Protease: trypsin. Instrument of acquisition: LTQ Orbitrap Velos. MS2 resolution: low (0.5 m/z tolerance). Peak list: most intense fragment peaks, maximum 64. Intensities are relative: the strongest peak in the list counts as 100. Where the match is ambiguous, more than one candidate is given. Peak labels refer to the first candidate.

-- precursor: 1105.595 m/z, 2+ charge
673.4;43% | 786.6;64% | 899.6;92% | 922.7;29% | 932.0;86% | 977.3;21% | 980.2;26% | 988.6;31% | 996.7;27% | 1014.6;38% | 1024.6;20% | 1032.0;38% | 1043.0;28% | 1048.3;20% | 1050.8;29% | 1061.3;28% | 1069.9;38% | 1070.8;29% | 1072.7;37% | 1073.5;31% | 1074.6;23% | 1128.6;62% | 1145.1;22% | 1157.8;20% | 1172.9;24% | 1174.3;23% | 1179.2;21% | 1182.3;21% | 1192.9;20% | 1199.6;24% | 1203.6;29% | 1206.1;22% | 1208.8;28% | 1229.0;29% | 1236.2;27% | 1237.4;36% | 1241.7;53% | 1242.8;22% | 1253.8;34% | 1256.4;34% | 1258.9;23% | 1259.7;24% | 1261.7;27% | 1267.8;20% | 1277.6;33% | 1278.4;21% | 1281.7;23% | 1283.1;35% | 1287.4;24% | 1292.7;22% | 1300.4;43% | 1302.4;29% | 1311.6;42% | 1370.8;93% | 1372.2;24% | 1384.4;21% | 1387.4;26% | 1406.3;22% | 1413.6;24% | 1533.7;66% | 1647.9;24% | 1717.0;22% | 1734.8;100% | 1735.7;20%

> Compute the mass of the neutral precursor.
2209.175 Da, which is the difference m/z − 1.00728 multiplied by 2.

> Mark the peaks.
673.4 is y6, 786.6 is y7, 899.6 is y8, 932.0 is y16++, 988.6 is y17++, 1014.6 is y9, 1032.0 is y18++, 1128.6 is y10, 1241.7 is y11, 1242.8 is y11 isotope, 1311.6 is b11, 1370.8 is y12, 1533.7 is y13, 1647.9 is y14, 1734.8 is y15, 1735.7 is y15 isotope

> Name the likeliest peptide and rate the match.
FSIKSNYELNDILSQLGIR
Match probability: 99%

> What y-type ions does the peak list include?
y6, y7, y8, y9, y10, y11, y12, y13, y14, y15, y16, y17 and y18.